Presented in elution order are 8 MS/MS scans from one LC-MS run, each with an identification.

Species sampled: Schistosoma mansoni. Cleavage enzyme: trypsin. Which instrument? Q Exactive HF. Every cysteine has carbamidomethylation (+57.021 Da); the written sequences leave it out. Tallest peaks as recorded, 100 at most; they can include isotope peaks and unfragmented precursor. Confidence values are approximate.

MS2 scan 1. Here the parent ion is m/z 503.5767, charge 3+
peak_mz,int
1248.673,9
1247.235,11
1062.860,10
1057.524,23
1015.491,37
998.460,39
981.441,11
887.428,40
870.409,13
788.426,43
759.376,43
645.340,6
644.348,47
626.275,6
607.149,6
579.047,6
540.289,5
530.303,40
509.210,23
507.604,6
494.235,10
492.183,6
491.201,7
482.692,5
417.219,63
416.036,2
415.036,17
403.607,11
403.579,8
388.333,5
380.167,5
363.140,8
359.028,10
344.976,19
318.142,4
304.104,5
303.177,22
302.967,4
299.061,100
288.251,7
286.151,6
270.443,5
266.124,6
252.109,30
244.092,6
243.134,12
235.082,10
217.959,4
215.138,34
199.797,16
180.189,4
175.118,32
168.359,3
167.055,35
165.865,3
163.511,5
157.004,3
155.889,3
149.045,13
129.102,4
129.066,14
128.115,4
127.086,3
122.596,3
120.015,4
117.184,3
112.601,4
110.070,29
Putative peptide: IENHQQDNLNQR
Probability: 0.99
Bonds covered: 9 of 11
Neutral mass: 1507.708 Da
Explained peaks: {"175.118": "y1", "303.177": "y2", "417.219": "y3", "530.303": "y4", "644.348": "y5", "759.376": "y6", "887.428": "y7", "1015.491": "y8", "243.134": "b2", "494.235": "b4", "286.151": "y2-NH3", "870.409": "y7-NH3", "998.460": "y8-NH3", "215.138": "a2", "244.092": "internal EN", "252.109": "internal NH", "266.124": "internal HQ", "380.167": "internal NHQ", "509.210": "internal ENHQ", "110.070": "Imm-H"}

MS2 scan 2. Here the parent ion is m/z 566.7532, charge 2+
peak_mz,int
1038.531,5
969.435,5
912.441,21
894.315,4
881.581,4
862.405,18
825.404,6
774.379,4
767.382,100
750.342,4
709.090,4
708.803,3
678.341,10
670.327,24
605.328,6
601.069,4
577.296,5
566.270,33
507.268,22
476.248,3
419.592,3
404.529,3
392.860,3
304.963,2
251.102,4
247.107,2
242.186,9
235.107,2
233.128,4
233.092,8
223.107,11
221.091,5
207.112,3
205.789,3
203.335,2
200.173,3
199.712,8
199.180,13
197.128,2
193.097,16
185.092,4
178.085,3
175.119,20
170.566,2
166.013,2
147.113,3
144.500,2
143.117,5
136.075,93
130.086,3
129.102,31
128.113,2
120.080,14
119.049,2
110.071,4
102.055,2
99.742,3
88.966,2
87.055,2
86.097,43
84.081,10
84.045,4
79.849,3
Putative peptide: YSDPYGFQR
Probability: 0.99
Bonds covered: 6 of 8
Neutral mass: 1131.492 Da
Explained peaks: {"175.119": "y1", "507.268": "y4", "670.327": "y5", "767.382": "y6", "969.435": "y8", "251.102": "b2", "233.092": "b2-H2O", "223.107": "a2", "193.097": "internal YG-CO", "221.091": "internal YG", "84.045": "Imm-Q-NH3", "120.080": "Imm-F", "136.075": "Imm-Y"}

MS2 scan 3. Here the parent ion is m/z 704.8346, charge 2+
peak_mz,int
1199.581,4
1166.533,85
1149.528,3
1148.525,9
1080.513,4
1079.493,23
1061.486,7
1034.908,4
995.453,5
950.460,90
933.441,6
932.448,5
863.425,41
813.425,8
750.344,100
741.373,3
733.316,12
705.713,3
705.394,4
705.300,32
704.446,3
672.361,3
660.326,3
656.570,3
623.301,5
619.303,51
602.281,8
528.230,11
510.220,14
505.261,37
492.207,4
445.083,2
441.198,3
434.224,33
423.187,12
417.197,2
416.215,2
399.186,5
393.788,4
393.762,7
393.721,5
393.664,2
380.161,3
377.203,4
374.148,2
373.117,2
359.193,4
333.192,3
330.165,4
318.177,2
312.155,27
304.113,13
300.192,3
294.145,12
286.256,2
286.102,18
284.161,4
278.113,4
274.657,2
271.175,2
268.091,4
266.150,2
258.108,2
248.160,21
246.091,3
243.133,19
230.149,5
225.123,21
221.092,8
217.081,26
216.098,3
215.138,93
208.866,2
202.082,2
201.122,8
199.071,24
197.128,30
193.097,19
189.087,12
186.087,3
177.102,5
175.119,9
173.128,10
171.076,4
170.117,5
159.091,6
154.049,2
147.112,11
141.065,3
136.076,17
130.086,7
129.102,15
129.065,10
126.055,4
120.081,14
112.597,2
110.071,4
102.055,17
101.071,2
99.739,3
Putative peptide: ELSESLMNAGETK
Probability: 0.99
Bonds covered: 11 of 12
Neutral mass: 1407.655 Da
Explained peaks: {"147.112": "y1", "248.160": "y2", "377.203": "y3", "434.224": "y4", "505.261": "y5", "619.303": "y6", "750.344": "y7", "863.425": "y8", "950.460": "y9", "1079.493": "y10", "1166.533": "y11", "243.133": "b2", "330.165": "b3", "129.102": "y1-H2O", "130.086": "y1-NH3", "230.149": "y2-H2O", "359.193": "y3-H2O", "416.215": "y4-H2O", "417.197": "y4-NH3", "602.281": "y6-NH3", "733.316": "y7-NH3", "932.448": "y9-H2O", "933.441": "y9-NH3", "1061.486": "y10-H2O", "1148.525": "y11-H2O", "225.123": "b2-H2O", "312.155": "b3-H2O", "441.198": "b4-H2O", "528.230": "b5-H2O", "102.055": "a1", "215.138": "a2", "101.071": "internal AG-CO", "129.065": "internal AG", "173.128": "internal LS-CO", "186.087": "internal NA", "189.087": "internal SE-CO", "199.071": "internal SE-H2O", "201.122": "internal LS", "217.081": "internal SE", "246.091": "internal MN", "258.108": "internal AGE", "286.102": "internal SES-H2O", "304.113": "internal SES", "374.148": "internal MNAG", "1149.528": "y11-H2O 13C"}

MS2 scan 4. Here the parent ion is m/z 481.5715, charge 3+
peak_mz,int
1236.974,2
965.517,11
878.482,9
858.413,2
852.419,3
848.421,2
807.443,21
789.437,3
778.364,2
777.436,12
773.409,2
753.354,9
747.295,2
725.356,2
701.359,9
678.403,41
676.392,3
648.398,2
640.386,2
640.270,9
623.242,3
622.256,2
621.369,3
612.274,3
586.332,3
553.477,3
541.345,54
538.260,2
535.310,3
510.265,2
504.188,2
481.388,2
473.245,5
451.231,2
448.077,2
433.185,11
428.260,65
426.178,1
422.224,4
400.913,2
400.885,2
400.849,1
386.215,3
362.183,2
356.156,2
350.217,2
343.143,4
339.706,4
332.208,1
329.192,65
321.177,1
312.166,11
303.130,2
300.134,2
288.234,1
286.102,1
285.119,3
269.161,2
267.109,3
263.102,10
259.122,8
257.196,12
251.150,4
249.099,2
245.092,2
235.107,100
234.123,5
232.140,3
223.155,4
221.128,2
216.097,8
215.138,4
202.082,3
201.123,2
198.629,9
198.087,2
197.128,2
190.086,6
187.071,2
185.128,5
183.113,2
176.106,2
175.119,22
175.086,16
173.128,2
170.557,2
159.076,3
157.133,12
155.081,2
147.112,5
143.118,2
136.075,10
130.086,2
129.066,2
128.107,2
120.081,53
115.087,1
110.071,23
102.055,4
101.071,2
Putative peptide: DFTNSAEHIVPGR
Probability: 0.99
Bonds covered: 10 of 12
Neutral mass: 1441.693 Da
Explained peaks: {"175.119": "y1", "232.140": "y2", "329.192": "y3", "428.260": "y4", "541.345": "y5", "678.403": "y6", "339.706": "y6++", "807.443": "y7", "878.482": "y8", "965.517": "y9", "263.102": "b2", "312.166": "y3-NH3", "789.437": "y7-H2O", "245.092": "b2-H2O", "747.295": "b7-H2O", "235.107": "a2", "155.081": "internal PG", "159.076": "internal SA", "197.128": "internal VP", "198.087": "internal TN-H2O", "202.082": "internal NS", "216.097": "internal TN", "223.155": "internal HI-CO", "249.099": "internal EH-H2O", "251.150": "internal HI", "267.109": "internal EH", "285.119": "internal TNS-H2O", "303.130": "internal TNS", "350.217": "internal HIV", "451.231": "internal AEHI", "102.055": "Imm-E", "110.071": "Imm-H", "120.081": "Imm-F"}

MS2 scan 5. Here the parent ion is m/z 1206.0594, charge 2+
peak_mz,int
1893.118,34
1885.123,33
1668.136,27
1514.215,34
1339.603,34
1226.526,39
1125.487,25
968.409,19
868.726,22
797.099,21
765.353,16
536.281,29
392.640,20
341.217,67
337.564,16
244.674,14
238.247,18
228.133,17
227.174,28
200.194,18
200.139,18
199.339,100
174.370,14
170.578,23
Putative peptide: IINLQNDCTLTASSDNDGANFK
Probability: 0.90
Bonds covered: 7 of 21
Neutral mass: 2410.104 Da
Explained peaks: {"536.281": "y5", "765.353": "y7", "1125.487": "y11", "1226.526": "y12", "1339.603": "y13", "227.174": "b2", "341.217": "b3"}

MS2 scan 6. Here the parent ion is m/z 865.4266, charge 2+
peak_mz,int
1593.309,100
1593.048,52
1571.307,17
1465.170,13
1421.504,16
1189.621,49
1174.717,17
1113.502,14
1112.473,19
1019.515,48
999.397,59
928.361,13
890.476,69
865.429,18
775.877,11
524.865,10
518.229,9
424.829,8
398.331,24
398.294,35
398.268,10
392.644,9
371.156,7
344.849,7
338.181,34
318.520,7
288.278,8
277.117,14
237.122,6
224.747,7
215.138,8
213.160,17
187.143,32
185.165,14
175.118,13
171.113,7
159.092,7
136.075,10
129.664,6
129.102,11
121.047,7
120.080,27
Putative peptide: FETYGIEPLYVQDR
Probability: 0.90
Bonds covered: 5 of 13
Neutral mass: 1728.839 Da
Explained peaks: {"175.118": "y1", "890.476": "y7", "1019.515": "y8", "1189.621": "y10", "277.117": "b2", "865.429": "parent++", "120.080": "Imm-F", "136.075": "Imm-Y"}

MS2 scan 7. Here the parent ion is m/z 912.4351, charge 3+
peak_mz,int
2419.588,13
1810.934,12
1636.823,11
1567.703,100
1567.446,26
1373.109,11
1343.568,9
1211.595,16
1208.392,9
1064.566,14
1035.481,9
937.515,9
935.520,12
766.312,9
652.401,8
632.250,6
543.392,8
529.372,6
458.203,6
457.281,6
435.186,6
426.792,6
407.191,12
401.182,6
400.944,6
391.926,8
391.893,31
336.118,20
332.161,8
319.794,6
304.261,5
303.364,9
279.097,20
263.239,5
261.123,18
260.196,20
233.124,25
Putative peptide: YDGVWSVEVPYASAM[+15.9949]ENDYALVLK
Probability: 0.90
Bonds covered: 9 of 23
Neutral mass: 2734.283 Da
Explained peaks: {"260.196": "y2", "543.392": "y5", "935.520": "y8", "1064.566": "y9", "1211.595": "y10", "279.097": "b2", "336.118": "b3", "435.186": "b4", "1035.481": "b9", "1636.823": "y15-CH4SO", "407.191": "a4", "332.161": "internal PYA", "458.203": "internal DGVW"}

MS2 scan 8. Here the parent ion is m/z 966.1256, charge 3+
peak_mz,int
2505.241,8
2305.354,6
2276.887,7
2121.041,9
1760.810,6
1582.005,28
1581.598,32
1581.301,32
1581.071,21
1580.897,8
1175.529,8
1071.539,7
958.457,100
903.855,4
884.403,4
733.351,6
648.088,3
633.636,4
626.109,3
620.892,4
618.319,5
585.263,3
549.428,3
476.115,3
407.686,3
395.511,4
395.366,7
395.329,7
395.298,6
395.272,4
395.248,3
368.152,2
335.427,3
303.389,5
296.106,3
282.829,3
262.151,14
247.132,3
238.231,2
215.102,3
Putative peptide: DVDPVTQEQYLTCYLLPQDQLDSR
Probability: 0.90
Bonds covered: 8 of 23
Neutral mass: 2895.355 Da
Explained peaks: {"262.151": "y2", "618.319": "y5", "733.351": "y6", "958.457": "y8", "1071.539": "y9", "215.102": "b2", "884.403": "b8", "1175.529": "b10"}